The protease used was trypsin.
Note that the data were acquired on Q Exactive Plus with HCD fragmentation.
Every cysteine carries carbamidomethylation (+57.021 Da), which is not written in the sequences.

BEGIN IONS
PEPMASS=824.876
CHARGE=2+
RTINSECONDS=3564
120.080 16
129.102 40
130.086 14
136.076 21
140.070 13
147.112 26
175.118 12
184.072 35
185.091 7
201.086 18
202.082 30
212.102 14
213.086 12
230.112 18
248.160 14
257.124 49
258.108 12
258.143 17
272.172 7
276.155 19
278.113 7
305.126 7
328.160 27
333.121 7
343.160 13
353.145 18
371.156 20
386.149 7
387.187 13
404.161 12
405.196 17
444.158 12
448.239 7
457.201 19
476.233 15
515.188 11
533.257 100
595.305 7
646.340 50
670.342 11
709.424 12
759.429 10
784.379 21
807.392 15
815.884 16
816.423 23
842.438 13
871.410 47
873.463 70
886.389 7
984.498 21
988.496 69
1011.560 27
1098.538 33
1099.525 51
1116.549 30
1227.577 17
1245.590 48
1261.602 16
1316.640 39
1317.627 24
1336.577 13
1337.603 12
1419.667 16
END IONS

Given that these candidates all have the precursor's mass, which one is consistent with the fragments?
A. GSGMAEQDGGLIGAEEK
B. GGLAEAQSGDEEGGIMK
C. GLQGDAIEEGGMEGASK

A

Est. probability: 99%
Explained peaks:
y1-H2O: 129.102
y1-NH3: 130.086
y1: 147.112
b3-H2O: 184.072
int AE: 201.086
b3: 202.082
int EQ: 258.108
y2-H2O: 258.143
y2: 276.155
a4: 305.126
b4: 333.121
int DGGL: 343.160
b5-H2O: 386.149
y3-H2O: 387.187
b5: 404.161
y3: 405.196
y4: 476.233
b6-H2O: 515.188
y5: 533.257
y6: 646.340
y7: 759.429
precursor-H2O²⁺: 815.884
y9: 873.463
y10: 988.496
y11-H2O: 1098.538
y11-NH3: 1099.525
y11: 1116.549
y12-H2O: 1227.577
y12: 1245.590
y13: 1316.640
Probable co-eluting peptide: QTSAYNISNSSTFTK (2+), giving b2 230.112, y2 248.160, y6 670.342, y7 784.379, y8 871.410, y9 984.498, y11 1261.602, y13 1419.667